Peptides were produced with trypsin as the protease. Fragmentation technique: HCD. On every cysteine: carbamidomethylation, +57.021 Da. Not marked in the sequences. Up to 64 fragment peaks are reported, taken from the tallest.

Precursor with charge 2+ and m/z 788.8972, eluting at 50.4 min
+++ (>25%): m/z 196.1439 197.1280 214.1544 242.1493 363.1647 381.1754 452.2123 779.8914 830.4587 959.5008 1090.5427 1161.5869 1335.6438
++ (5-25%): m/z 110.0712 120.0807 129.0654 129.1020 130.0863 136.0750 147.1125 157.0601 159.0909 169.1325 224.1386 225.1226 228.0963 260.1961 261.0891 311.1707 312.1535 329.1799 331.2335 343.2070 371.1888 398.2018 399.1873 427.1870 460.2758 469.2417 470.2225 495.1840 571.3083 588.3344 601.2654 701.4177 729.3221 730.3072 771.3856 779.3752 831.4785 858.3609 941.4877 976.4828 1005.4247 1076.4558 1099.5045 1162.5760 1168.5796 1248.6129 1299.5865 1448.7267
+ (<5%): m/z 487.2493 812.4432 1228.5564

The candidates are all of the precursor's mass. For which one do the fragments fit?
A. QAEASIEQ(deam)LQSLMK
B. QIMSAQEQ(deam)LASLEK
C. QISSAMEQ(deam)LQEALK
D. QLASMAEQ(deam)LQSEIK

C

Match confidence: almost certain
Fragment matches:
| m/z | ion |
|---|---|
| 129.10 | y(1)-H2O+ |
| 130.09 | y(1)-NH3+ |
| 147.11 | y(1)+ |
| 214.15 | a(2)+ |
| 224.14 | b(2)-H2O+ |
| 225.12 | b(2)-NH3+ |
| 242.15 | b(2)+ |
| 260.20 | y(2)+ |
| 261.09 | internal-ME |
| 311.17 | b(3)-H2O+ |
| 312.15 | b(3)-NH3+ |
| 329.18 | b(3)+ |
| 331.23 | y(3)+ |
| 371.19 | internal-Q(deam)LQ |
| 398.20 | b(4)-H2O+ |
| 399.19 | b(4)-NH3+ |
| 460.28 | y(4)+ |
| 469.24 | b(5)-H2O+ |
| 470.22 | b(5)-NH3+ |
| 487.25 | b(5)+ |
| 571.31 | y(5)-NH3+ |
| 588.33 | y(5)+ |
| 601.27 | b(6)-NH3+ |
| 701.42 | y(6)+ |
| 729.32 | b(7)-H2O+ |
| 730.31 | b(7)-NH3+ |
| 779.89 | precursor-H2O++ |
| 812.44 | y(7)-H2O+ |
| 830.46 | y(7)+ |
| 858.36 | b(8)-H2O+ |
| 941.49 | y(8)-H2O+ |
| 959.50 | y(8)+ |
| 1090.54 | y(9)+ |
| 1099.50 | b(10)-H2O+ |
| 1161.59 | y(10)+ |
| 1228.56 | b(11)-H2O+ |
| 1248.61 | y(11)+ |
| 1299.59 | b(12)-H2O+ |
| 1335.64 | y(12)+ |
| 1448.73 | y(13)+ |